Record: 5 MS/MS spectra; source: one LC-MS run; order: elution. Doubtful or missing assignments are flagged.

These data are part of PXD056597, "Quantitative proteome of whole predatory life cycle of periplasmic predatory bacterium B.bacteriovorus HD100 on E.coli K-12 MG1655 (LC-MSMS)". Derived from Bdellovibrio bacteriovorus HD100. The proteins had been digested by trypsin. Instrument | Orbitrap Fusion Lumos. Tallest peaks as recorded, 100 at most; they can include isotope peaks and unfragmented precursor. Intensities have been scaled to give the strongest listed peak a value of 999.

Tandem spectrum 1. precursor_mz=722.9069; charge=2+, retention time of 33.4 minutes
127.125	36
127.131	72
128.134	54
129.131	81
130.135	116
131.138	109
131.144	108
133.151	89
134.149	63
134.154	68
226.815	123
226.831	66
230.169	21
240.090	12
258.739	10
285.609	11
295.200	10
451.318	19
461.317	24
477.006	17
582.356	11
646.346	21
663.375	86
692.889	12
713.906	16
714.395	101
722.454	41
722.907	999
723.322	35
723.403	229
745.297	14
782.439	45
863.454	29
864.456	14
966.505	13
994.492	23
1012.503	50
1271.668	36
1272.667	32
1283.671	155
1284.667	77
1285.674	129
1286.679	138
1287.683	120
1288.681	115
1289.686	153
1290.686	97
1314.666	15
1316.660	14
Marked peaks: 722.907 parent++; 723.403 parent++ iso1; 130.135 reporter; 131.138 reporter; 131.144 reporter; 714.395 parent-NH3++; 133.151 reporter; 663.375 b3; 129.131 reporter; 127.131 reporter; 134.154 reporter; 134.149 reporter; 128.134 reporter; 782.439 y4; 127.125 reporter; 863.454 b5; 461.317 b1; 994.492 b6; 646.346 b3-NH3; 451.318 y1; 713.906 parent-H2O++; 864.456 b5 iso1; 966.505 a6; 582.356 y2
Call: (tmtpro)-RSDAEMK(tmtpro) (90%)
Cleavages seen: 4 of 6 | Order not shown by the fragments: S2-D3, A4-E5

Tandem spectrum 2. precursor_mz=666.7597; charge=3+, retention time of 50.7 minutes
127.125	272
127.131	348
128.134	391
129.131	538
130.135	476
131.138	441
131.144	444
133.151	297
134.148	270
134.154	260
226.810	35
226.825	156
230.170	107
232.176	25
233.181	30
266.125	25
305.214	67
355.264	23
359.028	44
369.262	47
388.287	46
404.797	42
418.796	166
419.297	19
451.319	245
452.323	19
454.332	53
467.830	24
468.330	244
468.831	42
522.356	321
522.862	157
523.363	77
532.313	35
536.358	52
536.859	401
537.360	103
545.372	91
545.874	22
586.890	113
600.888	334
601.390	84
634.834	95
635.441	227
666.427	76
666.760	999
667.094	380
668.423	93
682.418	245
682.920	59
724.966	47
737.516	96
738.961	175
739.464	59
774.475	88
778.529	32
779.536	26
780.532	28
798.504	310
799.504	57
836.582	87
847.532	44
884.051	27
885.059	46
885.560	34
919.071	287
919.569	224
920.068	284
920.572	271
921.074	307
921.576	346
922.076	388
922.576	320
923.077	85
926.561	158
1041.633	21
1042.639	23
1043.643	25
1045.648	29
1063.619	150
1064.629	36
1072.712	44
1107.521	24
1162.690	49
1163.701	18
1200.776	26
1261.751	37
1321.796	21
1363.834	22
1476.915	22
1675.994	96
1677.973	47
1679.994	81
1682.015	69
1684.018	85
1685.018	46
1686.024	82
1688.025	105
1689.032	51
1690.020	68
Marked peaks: 666.760 parent+++; 129.131 reporter; 130.135 reporter; 131.144 reporter; 131.138 reporter; 536.859 b4++; 128.134 reporter; 667.094 parent+++ iso1; 127.131 reporter; 600.888 b5++; 522.356 y2; 798.504 y4; 133.151 reporter; 127.125 reporter; 134.148 reporter; 134.154 reporter; 451.319 y1; 682.418 b6++; 468.330 b3++; 635.441 y3; 738.961 b7++; 418.796 b2++; 926.561 y5; 1063.619 y6; 537.360 b4++ iso1; 737.516 b1; 774.475 b8++; 836.582 b2; 601.390 b5++ iso1; 523.363 y2 iso1; 305.214 cleaved tag; 682.920 b6++ iso1; 739.464 b7++ iso1; 799.504 y4 iso1; 1162.690 y7; 369.262 b1++; 1072.712 b4; 468.831 b3++ iso1; 1261.751 y8; 1064.629 y6 iso1; 532.313 y6++; 1200.776 b5; 266.125 internal-HQ; 1363.834 b6; 1476.915 b7; 419.297 b2++ iso1; 452.323 y1 iso1; 1163.701 y7 iso1
Call: (tmtpro)-K(tmtpro)VVHQYLAK(tmtpro) (99%)
Cleavages seen: 8 of 8 | Order not shown by the fragments: none

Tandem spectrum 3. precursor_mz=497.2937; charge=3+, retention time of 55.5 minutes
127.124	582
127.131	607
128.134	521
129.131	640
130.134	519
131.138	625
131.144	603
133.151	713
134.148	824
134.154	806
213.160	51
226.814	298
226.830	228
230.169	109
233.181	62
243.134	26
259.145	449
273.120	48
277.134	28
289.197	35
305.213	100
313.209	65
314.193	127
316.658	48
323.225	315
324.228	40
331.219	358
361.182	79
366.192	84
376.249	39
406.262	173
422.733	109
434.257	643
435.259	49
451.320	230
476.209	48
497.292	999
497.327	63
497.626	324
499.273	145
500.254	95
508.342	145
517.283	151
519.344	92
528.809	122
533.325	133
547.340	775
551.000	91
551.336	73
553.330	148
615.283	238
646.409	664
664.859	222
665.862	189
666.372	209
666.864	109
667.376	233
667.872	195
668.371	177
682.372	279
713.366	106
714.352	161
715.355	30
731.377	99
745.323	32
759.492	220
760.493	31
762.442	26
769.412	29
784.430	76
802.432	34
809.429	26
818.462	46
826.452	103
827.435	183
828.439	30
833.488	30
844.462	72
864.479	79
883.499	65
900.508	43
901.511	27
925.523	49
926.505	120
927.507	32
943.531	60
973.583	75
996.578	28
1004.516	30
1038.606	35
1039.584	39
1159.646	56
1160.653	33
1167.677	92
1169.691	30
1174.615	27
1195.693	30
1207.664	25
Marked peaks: 497.292 parent+++; 134.148 reporter; 134.154 reporter; 547.340 b2; 133.151 reporter; 646.409 b3; 434.257 b1; 129.131 reporter; 131.138 reporter; 127.131 reporter; 131.144 reporter; 127.124 reporter; 128.134 reporter; 130.134 reporter; 259.145 y4++; 331.219 y2; 497.626 parent+++ iso1; 615.283 y5-NH3; 759.492 b4; 827.435 y7-NH3; 406.262 a1; 714.352 y6-NH3; 517.283 y4; 499.273 y4-H2O; 314.193 y2-NH3; 528.809 y9++; 926.505 y8-NH3; 422.733 y7++; 713.366 y6-H2O; 826.452 y7-H2O; 305.213 cleaved tag; 731.377 y6; 500.254 y4-NH3; 519.344 a2; 366.192 y6++; 973.583 b6; 844.462 y7; 313.209 y2-H2O; 943.531 y8; 1159.646 b8; 213.160 internal-IV; 435.259 b1 iso1; 925.523 y8-H2O; 316.658 y5++; 1039.584 y9-NH3; 1038.606 y9-H2O; 1160.653 b8 iso1; 927.507 y8-NH3 iso1; 760.493 b4 iso1; 828.439 y7-NH3 iso1; 715.355 y6-NH3 iso1
Call: (tmtpro)-EIVLVDADRR (70%); alternatively (tmtpro)-ELVLVDADRR (30%)

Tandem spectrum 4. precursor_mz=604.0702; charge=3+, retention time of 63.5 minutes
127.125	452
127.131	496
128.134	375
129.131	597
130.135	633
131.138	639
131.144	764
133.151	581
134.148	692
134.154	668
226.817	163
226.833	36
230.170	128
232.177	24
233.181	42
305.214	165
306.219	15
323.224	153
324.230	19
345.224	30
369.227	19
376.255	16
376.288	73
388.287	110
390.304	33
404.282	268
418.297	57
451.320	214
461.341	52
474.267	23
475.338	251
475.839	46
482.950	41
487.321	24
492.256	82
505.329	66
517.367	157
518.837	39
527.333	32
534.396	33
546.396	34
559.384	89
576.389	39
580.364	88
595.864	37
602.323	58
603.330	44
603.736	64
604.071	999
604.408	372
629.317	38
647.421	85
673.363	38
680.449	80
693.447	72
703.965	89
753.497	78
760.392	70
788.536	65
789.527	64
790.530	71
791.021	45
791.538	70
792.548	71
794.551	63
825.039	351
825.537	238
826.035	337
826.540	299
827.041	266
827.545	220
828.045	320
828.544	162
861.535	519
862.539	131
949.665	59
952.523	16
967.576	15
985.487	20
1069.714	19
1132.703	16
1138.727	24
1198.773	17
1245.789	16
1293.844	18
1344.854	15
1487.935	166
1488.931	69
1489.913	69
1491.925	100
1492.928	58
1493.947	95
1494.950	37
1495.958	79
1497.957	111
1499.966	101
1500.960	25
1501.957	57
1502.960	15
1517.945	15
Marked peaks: 604.071 parent+++; 131.144 reporter; 134.148 reporter; 134.154 reporter; 131.138 reporter; 130.135 reporter; 129.131 reporter; 133.151 reporter; 861.535 y5; 127.131 reporter; 127.125 reporter; 128.134 reporter; 604.408 parent+++ iso1; 404.282 b1; 475.338 b3++; 451.320 y1; 305.214 cleaved tag; 517.367 b2; 862.539 y5 iso1; 559.384 b5++; 703.965 y7++; 580.364 y2; 647.421 y6++; 680.449 b7++; 376.288 a1; 693.447 y3; 949.665 b3; 475.839 b3++ iso1; 1293.844 y6; 306.219 cleaved tag iso1
Call: (tmtpro)-VLK(tmtpro)PALEK(tmtpro) (99%)
Cleavages seen: 6 of 7 | Order not shown by the fragments: P4-A5

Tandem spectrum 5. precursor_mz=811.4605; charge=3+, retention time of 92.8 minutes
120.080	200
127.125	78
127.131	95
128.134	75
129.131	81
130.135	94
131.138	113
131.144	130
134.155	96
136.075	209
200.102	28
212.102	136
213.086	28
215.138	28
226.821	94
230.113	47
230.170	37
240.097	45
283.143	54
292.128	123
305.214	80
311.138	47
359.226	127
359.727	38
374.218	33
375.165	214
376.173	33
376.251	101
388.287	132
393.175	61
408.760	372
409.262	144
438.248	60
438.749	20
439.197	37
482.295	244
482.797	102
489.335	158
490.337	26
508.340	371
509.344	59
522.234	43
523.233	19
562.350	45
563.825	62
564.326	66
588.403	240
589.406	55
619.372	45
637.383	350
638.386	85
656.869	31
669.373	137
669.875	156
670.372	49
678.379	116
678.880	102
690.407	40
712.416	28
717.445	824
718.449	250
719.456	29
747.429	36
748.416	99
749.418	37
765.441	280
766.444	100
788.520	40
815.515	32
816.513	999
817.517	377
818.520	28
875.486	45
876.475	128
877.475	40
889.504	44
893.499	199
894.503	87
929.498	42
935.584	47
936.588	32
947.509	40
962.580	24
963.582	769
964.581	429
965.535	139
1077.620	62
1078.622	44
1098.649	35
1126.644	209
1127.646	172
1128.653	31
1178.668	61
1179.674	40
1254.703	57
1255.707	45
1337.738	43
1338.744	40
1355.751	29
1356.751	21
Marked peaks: 816.513 b5; 717.445 b4; 963.582 b6; 964.581 b6 iso1; 817.517 b5 iso1; 508.340 y2; 637.383 y3; 765.441 y4; 718.449 b4 iso1; 588.403 b3; 375.165 internal-YQT-H2O; 136.075 Y immonium; 1126.644 b7; 120.080 F immonium; 893.499 y5; 1127.646 b7 iso1; 489.335 b2; 212.102 internal-QT-H2O; 131.144 reporter; 876.475 y5-NH3; 292.128 internal-YQ; 131.138 reporter; 376.251 b1; 766.444 y4 iso1; 748.416 y4-NH3; 134.155 reporter; 127.131 reporter; 130.135 reporter; 894.503 y5 iso1; 638.386 y3 iso1; 129.131 reporter; 305.214 cleaved tag; 127.125 reporter; 128.134 reporter; 1077.620 y7; 393.175 internal-YQT; 1178.668 y8; 438.248 y5-H2O++; 509.344 y2 iso1; 1254.703 b8; 589.406 b3 iso1; 283.143 internal-FY-CO; 311.138 internal-FY; 230.113 internal-QT; 935.584 a6; 562.350 internal-EK(tmtpro); 619.372 y3-H2O; 1255.707 b8 iso1; 875.486 y5-H2O; 1078.622 y7 iso1; 1337.738 b9-H2O; 690.407 internal-QEK(tmtpro); 877.475 y5-NH3 iso1; 788.520 a5; 1179.674 y8 iso1; 947.509 y6-NH3; 1338.744 b9-H2O iso1; 439.197 internal-FYQ; 749.418 y4-NH3 iso1; 747.429 y4-H2O; 1098.649 a7; 374.218 y4-H2O++; 936.588 a6 iso1; 1128.653 b7 iso2; 719.456 b4 iso2; 1355.751 b9; 200.102 internal-AQ; 818.520 b5 iso2; 215.138 internal-TL; 490.337 b2 iso1; 1356.751 b9 iso1; 438.749 y5-H2O++ iso1
Call: (tmtpro)-ALVEVFYQTLAQQEK(tmtpro)G (99%)
Cleavages seen: 13 of 15 | Order not shown by the fragments: L10-A11, K15-G16